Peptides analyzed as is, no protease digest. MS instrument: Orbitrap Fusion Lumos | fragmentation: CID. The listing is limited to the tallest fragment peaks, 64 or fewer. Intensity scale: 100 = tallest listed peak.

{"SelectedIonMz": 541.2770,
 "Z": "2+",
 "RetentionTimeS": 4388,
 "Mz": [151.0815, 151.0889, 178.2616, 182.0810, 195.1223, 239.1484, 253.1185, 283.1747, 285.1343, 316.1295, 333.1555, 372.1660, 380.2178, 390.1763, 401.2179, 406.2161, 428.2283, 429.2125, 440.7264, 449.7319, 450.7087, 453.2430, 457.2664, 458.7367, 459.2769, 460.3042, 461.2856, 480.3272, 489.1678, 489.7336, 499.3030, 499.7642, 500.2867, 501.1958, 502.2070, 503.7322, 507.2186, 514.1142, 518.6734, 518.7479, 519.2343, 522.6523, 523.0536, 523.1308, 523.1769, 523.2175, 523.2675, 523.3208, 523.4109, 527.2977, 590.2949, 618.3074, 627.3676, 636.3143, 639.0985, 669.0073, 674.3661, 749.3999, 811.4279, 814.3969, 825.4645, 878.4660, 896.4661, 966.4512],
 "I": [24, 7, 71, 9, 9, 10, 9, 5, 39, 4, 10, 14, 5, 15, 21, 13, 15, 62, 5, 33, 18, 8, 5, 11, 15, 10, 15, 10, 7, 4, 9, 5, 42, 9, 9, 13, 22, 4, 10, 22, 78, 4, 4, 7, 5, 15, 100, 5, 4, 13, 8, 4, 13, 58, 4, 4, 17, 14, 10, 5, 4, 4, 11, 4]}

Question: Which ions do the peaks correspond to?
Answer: 253.1185: y2 +SF | 390.1763: y3 +H | 636.3143: y5 +VF | 749.3999: y6 +L | 896.4661: y7 +F | 333.1555: b3 +QGF | 458.7367: b8++ | 372.1660: y3-H2O | 519.2343: y4-H2O | 618.3074: y5-H2O | 316.1295: b3-NH3 | 428.2283: b4-H2O | 429.2125: b4-NH3 | 527.2977: b5-H2O | 674.3661: b6-H2O | 811.4279: b7-H2O | 406.2161: b7-H2O++ | 449.7319: b8-H2O++

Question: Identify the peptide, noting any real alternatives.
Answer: QGFLVFHSF
Assignment confidence: 99%
Could also be: n/a

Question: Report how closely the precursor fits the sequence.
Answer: +0.2 ppm, based on a calculated m/z of 541.2769.

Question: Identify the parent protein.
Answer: Tubulin alpha-1A chain (TUBA1A, Q71U36), residues 133 to 141 (not unique: other genes encoding it, 3).

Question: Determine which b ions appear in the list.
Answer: b3 and b8.

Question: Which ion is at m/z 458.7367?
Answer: m/z: 458.7367 | Ion: b8++ | Description: the first 8 residues (QGFLVFHS), charge 2+